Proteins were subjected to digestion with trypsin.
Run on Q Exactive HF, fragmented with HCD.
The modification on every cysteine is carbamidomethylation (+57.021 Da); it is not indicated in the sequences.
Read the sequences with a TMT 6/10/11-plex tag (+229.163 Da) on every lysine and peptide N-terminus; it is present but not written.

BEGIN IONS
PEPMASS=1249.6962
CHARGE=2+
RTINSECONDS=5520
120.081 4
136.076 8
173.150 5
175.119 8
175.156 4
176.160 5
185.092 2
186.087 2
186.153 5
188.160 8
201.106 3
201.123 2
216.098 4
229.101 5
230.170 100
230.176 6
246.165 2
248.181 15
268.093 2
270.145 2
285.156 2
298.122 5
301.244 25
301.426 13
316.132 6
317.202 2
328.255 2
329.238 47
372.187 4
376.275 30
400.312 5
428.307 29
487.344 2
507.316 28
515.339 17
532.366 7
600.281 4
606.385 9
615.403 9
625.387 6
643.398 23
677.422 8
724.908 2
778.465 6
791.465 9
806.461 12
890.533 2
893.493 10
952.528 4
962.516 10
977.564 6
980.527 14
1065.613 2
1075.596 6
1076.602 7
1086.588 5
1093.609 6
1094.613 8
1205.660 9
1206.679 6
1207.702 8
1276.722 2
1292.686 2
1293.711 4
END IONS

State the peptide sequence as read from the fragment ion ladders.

Charge 2+ and m/z 1249.6962 put the neutral mass of the precursor at 2497.378 Da.

Reading from the C-terminal end, the y series starts at water plus a proton (19.018):
y1 376.275: +357.257 = K(+229.16)
y2 507.316: +131.041 = M
y3 606.385: +99.069 = V
y4 677.422: +71.037 = A
y5 791.465: +114.043 = N
y6 890.533: +99.068 = V
y7 977.564: +87.031 = S
y9 1205.660: +228.096 = a gap that fits D + L/I, or E + V, or M + P, or N + N (order open)
y10 1292.686: +87.026 = S
From the final y ion to the whole peptide (MH+): 1205.70 = a stretch that the mass alone does not identify

Take a proton (1.007) as the start and read the b series from the N-terminus:
b1 329.238: +328.231 = V with the terminal +229.16
b2 428.307: +99.069 = V
b3 515.339: +87.032 = S
b4 643.398: +128.059 = Q
b5 806.461: +163.063 = Y
b6 893.493: +87.032 = S
b7 980.527: +87.034 = S
b8 1093.609: +113.082 = L/I

Between the cleavages of b 1093.609 and y 1292.686, by the precursor mass: 113.10 = L/I

That gives VVSQYSSLLS[228.096 Da]SVNAVMK; these steps do not settle the rest. Each L may be isoleucine.

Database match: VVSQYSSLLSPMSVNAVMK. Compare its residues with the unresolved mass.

228.096 Da is PM, whose residues add up to 228.093.
Its calculated mass is 2497.369 Da, and the precursor gives 2497.378.

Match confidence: confident
Peaks accounted for: y1 +K = 376.275 | y2 +M = 507.316 | y3 +V = 606.385 | y4 +A = 677.422 | y5 +N = 791.465 | y6 +V = 890.533 | y7 +S = 977.564 | y9 +PM = 1205.660 | y10 +S = 1292.686 | b1 +V = 329.238 | b2 +V = 428.307 | b3 +S = 515.339 | b4 +Q = 643.398 | b5 +Y = 806.461 | b6 +S = 893.493 | b7 +S = 980.527 | b8 +L = 1093.609 | b4-H2O = 625.387 | b7-H2O = 962.516 | b8-H2O = 1075.596 | a1 = 301.244 | a2 = 400.312 | a3 = 487.344 | a4 = 615.403 | a5 = 778.465 | a7 = 952.528 | a8 = 1065.613 | internal SP = 185.092 | internal NA = 186.087 | internal PM-CO = 201.106 | internal SL = 201.123 | internal SQ = 216.098 | internal PM = 229.101 | internal VNA = 285.156 | internal SPM-H2O = 298.122 | internal SPM = 316.132 | internal SVNA = 372.187 | internal PMSVNA = 600.281 | imm. Y = 136.076 | whole tag = 230.170 | b8-H2O+i = 1076.602 | b8+i = 1094.613